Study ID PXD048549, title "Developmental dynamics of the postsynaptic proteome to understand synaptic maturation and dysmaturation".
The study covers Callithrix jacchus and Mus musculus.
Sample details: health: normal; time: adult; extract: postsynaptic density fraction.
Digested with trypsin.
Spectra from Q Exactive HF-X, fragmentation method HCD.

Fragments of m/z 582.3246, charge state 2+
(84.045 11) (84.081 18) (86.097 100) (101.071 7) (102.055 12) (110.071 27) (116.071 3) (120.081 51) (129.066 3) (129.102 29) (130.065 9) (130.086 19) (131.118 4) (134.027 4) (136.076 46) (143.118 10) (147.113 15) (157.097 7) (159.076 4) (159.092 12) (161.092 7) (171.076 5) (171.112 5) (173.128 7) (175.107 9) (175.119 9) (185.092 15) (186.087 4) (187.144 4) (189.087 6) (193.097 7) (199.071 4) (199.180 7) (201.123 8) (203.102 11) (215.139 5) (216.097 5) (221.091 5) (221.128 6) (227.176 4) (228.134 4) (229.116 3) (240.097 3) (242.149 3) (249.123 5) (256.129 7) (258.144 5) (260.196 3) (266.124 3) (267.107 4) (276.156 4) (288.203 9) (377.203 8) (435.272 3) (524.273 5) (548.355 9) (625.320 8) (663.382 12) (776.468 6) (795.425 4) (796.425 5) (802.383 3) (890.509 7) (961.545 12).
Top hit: TTANLDLFLR
Confidence: 0.99
Mods: none; Elemental formula: C52H86N14O16; Monoisotopic mass: 1162.6346 Da; Error: +0.0 ppm; Share of listed intensity explained: 39%; Residues the ladder does not order: none
Ions assigned:
- 86.097: imm. L/I
- 120.081: imm. F
- 185.092: b2-H2O
- 961.545: y8
- 663.382: y5
- 203.102: b2
- 175.119: y1
- 175.107: a2
- 548.355: y4
- 288.203: y2
- 890.509: y7
- 256.129: b3-H2O
- 776.468: y6
- 435.272: y3